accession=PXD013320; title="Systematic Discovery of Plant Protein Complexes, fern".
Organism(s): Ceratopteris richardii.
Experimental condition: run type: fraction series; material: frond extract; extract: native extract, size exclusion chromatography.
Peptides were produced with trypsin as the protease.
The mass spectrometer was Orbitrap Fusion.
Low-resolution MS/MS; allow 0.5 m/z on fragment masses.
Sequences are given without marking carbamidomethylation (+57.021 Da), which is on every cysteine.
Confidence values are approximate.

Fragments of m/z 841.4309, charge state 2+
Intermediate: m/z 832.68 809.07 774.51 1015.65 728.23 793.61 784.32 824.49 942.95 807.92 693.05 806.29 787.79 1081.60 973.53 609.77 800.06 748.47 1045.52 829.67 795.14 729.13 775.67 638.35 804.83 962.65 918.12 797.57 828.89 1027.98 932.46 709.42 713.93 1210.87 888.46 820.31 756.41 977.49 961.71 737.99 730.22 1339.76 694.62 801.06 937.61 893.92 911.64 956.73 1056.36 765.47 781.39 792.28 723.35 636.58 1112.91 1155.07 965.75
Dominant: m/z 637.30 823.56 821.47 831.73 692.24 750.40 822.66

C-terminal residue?
R, arginine.

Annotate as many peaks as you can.
mz,ion
637.30,y5
821.47,y7
750.40,y6
1081.60,y9
1045.52,b9
638.35,y5 isotope
932.46,b8
1339.76,y11

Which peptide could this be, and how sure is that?
DQVEEFLALPVHER [0.99]